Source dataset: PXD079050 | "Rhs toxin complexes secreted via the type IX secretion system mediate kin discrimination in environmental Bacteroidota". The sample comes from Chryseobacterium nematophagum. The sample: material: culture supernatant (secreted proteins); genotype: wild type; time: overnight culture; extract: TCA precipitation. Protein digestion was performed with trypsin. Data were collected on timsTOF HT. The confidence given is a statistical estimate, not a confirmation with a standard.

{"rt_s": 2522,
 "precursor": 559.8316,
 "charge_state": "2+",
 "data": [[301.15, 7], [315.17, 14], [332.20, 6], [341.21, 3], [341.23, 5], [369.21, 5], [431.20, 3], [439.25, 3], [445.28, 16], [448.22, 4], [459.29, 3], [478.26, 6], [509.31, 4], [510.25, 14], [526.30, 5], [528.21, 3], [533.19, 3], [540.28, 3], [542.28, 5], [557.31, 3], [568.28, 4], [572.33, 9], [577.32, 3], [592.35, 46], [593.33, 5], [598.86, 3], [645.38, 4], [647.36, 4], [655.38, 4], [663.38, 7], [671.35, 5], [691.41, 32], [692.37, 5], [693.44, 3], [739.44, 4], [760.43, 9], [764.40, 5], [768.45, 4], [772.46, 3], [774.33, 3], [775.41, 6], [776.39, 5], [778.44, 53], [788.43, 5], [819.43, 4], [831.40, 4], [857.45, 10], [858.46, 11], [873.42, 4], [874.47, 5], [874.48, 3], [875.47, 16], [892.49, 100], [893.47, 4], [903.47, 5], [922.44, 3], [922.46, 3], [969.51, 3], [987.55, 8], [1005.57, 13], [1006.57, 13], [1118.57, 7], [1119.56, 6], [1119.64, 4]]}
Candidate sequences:
1) LLNSVFLQGK 99%
Theoretical neutral mass: 1117.6495 Da
Mass error: -0.8 ppm
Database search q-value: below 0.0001
Interpreted peaks: {"315.17": "y3-NH3", "332.20": "y3", "341.23": "b3", "445.28": "y4", "448.22": "int(NSVF)", "509.31": "b5-H2O", "592.35": "y5", "691.41": "y6", "760.43": "y7-H2O", "778.44": "y7", "874.47": "y8-H2O", "875.47": "y8-NH3", "892.49": "y8", "987.55": "y9-H2O", "1005.57": "y9", "1006.57": "y9 13C"}